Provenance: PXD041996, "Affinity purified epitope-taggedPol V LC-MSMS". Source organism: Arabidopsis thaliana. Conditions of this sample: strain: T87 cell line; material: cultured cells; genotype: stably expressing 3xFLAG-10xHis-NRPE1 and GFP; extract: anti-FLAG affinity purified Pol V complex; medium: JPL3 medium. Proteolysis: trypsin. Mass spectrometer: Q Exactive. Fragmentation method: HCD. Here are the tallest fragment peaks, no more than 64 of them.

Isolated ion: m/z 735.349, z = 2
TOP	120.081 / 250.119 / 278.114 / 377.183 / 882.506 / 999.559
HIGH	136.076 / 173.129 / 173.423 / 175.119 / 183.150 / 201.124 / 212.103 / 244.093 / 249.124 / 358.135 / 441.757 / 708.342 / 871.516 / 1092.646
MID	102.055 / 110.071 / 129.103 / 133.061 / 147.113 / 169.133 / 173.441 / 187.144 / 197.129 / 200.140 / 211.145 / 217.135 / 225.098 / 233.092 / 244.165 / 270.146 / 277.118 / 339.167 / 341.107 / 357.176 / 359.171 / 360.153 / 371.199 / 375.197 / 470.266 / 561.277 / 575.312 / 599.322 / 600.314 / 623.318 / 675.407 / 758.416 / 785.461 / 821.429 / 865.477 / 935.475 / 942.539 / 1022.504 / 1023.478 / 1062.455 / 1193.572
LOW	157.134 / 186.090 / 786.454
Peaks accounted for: 175.12 is y1+ +R; 375.20 is y3+ +AE; 561.28 is y4+ +W; 708.34 is y5+ +F; 821.43 is y6+ +L; 935.48 is y7+ +N; 1022.50 is y8+ +S; 1193.57 is y10+ +GN; 277.12 is b2+ +FE; 249.12 is a2+; 102.06 is imm. E; 120.08 is imm. F
Sequences that fit:
* FEGNSNLFWAER: very likely
Mods: none
Calculated monoisotopic mass: 1468.6735 Da
Explained intensity: 17%
Bond coverage: 8 of 11
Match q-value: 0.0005
Observed mass: 1468.683 Da